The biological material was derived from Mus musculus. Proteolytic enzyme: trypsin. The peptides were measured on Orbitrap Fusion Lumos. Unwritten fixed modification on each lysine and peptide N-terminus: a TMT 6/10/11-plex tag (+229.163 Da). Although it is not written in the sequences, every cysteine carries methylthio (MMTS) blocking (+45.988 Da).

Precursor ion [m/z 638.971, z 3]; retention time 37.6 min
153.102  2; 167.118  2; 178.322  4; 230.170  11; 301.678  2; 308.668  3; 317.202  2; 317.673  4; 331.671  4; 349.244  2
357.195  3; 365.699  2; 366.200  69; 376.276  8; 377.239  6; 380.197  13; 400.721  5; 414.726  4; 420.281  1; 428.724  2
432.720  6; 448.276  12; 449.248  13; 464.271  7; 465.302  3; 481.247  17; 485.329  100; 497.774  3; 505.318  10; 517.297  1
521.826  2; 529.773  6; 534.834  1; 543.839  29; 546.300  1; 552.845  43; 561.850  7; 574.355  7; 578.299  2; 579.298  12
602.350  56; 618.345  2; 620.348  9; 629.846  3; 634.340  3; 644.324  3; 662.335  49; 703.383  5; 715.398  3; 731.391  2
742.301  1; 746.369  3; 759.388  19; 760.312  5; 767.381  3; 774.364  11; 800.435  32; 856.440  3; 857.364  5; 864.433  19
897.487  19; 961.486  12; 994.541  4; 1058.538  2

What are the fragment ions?
376.28 = y1 | 505.32 = y2 | 620.35 = y3 | 767.38 = y4 | 864.43 = y5 | 432.72 = y5(2+) | 961.49 = y6 | 481.25 = y6(2+) | 1058.54 = y7 | 529.77 = y7(2+) | 578.30 = y8(2+) | 317.20 = b1 | 464.27 = b2 | 579.30 = b3 | 760.31 = b4 | 857.36 = b5 | 703.38 = y4-CH4SO | 800.44 = y5-CH4SO | 400.72 = y5-CH4SO(2+) | 897.49 = y6-CH4SO | 449.25 = y6-CH4SO(2+) | 994.54 = y7-CH4SO | 497.77 = y7-CH4SO(2+) | 546.30 = y8-CH4SO(2+) | 662.34 = b4-H3PO4 | 742.30 = b4-H2O | 759.39 = b5-H3PO4 | 856.44 = b6-H3PO4 | 230.17 = intact tag

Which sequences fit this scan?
{"SFDT(+79.97)PPPPM(+15.99)DEK": "confident"}

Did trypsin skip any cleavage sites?
No missed sites.

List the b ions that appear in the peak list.
b1, b2, b3, b4 and b5.

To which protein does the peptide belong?
Phosphoglycerate mutase 2 (Pgam2, O70250), residues 118 to 129.